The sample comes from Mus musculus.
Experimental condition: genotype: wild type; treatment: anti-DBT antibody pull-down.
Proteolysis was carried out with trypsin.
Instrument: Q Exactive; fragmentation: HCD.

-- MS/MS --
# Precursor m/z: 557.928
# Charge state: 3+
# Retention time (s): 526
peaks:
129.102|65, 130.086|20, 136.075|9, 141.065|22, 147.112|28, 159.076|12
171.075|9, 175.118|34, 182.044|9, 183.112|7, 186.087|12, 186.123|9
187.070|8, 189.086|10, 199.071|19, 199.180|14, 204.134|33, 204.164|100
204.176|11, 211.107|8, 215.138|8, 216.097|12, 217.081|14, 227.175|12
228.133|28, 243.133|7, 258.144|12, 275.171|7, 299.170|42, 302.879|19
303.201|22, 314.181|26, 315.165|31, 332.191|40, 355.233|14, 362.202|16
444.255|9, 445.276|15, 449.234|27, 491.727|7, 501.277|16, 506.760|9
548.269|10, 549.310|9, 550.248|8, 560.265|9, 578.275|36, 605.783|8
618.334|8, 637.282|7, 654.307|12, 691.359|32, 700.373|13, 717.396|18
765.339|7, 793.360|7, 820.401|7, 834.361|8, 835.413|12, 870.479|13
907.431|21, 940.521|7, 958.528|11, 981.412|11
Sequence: KYEESQSELESSQK
Conf.: 99%
Alternative assignments: none in contention
Mods: none
Formula: C69H110N18O30
Intensity explained: 31%
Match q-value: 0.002
Specificity: one end was not made by the enzyme
Stretches of unproven order: K1-E3
Fragment ions: {"129.102": "y1-H2O", "130.086": "y1-NH3", "136.075": "imm Y", "147.112": "y1", "211.107": "b3²⁺", "258.144": "y2-NH3", "275.171": "y2", "362.202": "y3", "449.234": "y4", "550.248": "b4", "560.265": "y5-H2O", "578.275": "y5", "637.282": "b5", "691.359": "y6", "765.339": "b6", "820.401": "y7", "834.361": "b7-H2O", "907.431": "y8", "981.412": "b8"}